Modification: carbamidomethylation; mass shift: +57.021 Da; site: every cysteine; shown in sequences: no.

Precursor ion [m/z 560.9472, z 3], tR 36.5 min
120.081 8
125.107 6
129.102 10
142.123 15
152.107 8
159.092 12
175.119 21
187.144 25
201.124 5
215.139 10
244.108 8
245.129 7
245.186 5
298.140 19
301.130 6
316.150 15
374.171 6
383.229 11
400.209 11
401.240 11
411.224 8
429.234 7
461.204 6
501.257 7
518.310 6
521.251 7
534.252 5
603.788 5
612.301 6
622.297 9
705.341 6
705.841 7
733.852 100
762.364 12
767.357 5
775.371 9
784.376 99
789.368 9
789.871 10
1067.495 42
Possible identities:
- LTGWRPGSGFTNTMR 0.99
Modifications: none
Monoisotopic mass: 1679.8202 Da
Mass error: -0.3 ppm
Backbone bonds with an ion: 8 of 14
Protein: Pyruvate kinase PKM (PKM, P14618)
Taxon: Homo sapiens
Interpreted peaks:
120.081 8 Imm-F
125.107 6 ?
129.102 10 ?
142.123 15 ?
152.107 8 ?
159.092 12 Imm-W
175.119 21 y(1)
187.144 25 a(2)
201.124 5 ?
215.139 10 b(2)
244.108 8 int GW
245.129 7 ?
245.186 5 ?
298.140 19 ?
301.130 6 ?
316.150 15 ?
374.171 6 ?
383.229 11 ?
400.209 11 int GWR
401.240 11 ?
411.224 8 ?
429.234 7 ?
461.204 6 ?
501.257 7 int TGWR
518.310 6 ?
521.251 7 y(4)
534.252 5 y(10)²⁺
603.788 5 y(11)-NH3²⁺
612.301 6 y(11)²⁺
622.297 9 y(5)
705.341 6 y(12)²⁺
705.841 7 y(12)²⁺ 13C
733.852 100 y(13)²⁺
762.364 12 ?
767.357 5 ?
775.371 9 y(14)-H2O²⁺
784.376 99 y(14)²⁺
789.368 9 ?
789.871 10 ?
1067.495 42 y(10)

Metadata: Source organism: Homo sapiens. Sample conditions: clinical group: histologically normal; time: adult; material: monocytes; extract: basic reversed-phase peptide fractionation; method: basic reversed-phase fractionation, LTQ Orbitrap Elite; fraction: 02. Dissociation method: HCD.